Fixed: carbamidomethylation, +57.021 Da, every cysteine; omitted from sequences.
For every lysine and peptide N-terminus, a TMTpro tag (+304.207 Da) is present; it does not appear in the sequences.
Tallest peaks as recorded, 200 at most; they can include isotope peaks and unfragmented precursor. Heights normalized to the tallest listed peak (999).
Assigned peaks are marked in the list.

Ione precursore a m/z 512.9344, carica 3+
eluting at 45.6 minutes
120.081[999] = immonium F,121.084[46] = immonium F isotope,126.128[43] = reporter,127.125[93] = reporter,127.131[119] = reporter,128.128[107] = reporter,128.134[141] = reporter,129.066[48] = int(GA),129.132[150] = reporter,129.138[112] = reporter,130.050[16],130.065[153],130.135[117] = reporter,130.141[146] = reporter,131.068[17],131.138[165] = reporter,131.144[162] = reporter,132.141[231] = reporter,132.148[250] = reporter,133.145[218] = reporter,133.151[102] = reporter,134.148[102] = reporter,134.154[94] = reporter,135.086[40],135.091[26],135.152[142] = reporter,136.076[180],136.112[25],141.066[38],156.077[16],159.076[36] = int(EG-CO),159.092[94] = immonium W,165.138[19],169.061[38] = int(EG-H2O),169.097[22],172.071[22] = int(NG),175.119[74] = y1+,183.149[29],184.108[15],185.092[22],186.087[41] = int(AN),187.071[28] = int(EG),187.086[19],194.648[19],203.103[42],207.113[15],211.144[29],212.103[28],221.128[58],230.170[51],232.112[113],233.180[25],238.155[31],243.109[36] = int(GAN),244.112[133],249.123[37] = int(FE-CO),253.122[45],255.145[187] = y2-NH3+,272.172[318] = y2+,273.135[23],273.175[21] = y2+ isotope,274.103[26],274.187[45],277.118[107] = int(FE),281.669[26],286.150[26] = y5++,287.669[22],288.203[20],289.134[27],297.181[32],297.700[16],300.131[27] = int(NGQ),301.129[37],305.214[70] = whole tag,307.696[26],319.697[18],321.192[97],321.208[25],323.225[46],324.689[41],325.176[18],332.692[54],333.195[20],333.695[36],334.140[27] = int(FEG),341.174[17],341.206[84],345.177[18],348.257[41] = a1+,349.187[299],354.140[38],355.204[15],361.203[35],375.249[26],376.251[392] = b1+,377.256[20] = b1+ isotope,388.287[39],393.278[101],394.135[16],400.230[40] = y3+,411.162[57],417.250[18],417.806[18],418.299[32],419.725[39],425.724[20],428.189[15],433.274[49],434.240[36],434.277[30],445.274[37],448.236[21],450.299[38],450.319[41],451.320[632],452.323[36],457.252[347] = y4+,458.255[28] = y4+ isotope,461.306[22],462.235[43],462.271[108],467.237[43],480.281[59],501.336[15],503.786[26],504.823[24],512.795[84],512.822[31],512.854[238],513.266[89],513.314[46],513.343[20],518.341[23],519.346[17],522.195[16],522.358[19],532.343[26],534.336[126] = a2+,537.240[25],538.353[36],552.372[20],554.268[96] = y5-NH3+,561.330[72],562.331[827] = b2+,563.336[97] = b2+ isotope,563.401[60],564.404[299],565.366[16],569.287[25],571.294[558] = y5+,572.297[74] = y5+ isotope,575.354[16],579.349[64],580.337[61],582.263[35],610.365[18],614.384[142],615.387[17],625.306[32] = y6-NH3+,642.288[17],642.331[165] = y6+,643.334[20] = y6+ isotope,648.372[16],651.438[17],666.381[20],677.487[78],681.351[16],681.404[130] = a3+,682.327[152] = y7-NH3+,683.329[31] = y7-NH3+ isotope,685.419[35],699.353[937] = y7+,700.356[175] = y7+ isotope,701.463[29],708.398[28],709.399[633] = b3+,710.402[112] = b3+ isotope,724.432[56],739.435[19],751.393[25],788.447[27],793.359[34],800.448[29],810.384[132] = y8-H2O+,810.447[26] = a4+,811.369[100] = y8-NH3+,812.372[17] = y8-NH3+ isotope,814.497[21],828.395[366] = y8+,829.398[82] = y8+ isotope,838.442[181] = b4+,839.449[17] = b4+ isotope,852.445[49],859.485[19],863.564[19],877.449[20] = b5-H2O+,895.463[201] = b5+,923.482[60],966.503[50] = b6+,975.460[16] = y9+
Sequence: AWFEGANGQPR - 99%
PTMs: only the fixed ones; Formula: C63[13C]7H102N18[15N]2O19; Precursor error: +0.5 ppm; Share of listed intensity explained: 64%; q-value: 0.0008; From protein: Coronin-7 (Coro7, Q9D2V7); Measured neutral mass: 1535.781 Da

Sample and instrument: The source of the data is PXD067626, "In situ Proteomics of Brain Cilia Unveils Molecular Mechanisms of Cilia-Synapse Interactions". The material is from Mus musculus. Recorded for this sample: extract: streptavidin-enriched biotinylated proteins; fraction: fraction 8. Digestion: trypsin. Fragmentation used: HCD.